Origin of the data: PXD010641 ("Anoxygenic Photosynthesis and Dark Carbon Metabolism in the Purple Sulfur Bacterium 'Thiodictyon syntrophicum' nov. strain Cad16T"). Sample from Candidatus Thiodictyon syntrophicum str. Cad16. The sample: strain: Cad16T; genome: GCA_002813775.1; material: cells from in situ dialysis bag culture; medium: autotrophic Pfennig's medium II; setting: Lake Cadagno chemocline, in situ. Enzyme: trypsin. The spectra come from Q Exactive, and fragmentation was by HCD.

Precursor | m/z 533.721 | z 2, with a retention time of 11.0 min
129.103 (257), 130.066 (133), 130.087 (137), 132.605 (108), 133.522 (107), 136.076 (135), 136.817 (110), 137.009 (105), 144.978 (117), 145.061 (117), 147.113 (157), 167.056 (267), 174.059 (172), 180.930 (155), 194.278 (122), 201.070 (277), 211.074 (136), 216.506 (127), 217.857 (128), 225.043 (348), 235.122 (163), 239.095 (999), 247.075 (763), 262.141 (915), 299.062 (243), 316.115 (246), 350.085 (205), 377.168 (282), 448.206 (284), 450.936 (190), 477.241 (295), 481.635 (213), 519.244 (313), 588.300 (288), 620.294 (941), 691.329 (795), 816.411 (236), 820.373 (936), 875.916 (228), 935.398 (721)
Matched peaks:
| m/z | ion |
|---|---|
| 147.113 | y1 +K |
| 262.141 | y2 +D |
| 377.168 | y3 +D |
| 448.206 | y4 +A |
| 519.244 | y5 +A |
| 620.294 | y6 +T |
| 691.329 | y7 +A |
| 820.373 | y8 +E |
| 935.398 | y9 +D |
| 247.075 | b2 +MD |
| 129.103 | y1-H2O |
| 130.087 | y1-NH3 |
| 316.115 | int(DEA) |
Top hit: MDEATAADDK - 99%
Elemental formula: C41H67N11O20S
Monoisotopic mass: 1065.4285 Da
Explained intensity: 54%
Bond coverage: 9 of 9
Protein match: Uncharacterized protein (THSYN_15925, A0A2K8UA53)
Taxon: Candidatus Thiodictyon
Precursor neutral mass: 1065.427 Da
Stretches of unproven order: none